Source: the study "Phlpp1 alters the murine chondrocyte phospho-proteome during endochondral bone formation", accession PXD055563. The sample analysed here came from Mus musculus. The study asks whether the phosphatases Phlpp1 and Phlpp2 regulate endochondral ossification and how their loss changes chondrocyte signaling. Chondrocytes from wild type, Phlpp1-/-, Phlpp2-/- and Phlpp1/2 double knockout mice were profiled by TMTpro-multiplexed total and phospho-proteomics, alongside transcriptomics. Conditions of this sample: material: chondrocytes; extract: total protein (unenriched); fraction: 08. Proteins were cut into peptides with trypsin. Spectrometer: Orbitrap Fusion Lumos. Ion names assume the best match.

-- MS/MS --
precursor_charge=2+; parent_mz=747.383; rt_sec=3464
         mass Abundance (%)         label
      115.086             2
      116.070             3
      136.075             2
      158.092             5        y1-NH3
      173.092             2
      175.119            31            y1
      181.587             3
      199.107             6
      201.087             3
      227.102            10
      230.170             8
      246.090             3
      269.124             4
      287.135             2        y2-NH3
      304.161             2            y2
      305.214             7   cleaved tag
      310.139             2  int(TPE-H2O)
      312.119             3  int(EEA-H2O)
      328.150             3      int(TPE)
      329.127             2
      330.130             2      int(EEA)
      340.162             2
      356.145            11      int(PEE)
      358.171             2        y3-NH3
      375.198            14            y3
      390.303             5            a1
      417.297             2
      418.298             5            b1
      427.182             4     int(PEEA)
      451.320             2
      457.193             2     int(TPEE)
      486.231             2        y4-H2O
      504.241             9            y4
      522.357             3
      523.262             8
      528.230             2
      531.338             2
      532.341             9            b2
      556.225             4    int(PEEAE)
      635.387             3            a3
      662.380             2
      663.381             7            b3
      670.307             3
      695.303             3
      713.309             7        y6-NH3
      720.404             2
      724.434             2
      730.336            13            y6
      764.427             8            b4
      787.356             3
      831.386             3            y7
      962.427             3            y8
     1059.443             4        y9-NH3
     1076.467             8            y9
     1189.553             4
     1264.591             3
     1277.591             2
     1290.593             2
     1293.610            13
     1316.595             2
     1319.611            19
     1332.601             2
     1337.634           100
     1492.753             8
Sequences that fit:
1. (tmtpro)-LNMTPEEAER (very high, 99%)
Modified residues: a TMTpro tag on the N-terminus | Theoretical neutral mass: 1492.7516 Da | Intensity explained: 43% | Backbone bonds with an ion: 8 of 9 | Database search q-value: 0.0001 | Stretches of unproven order: P5-E6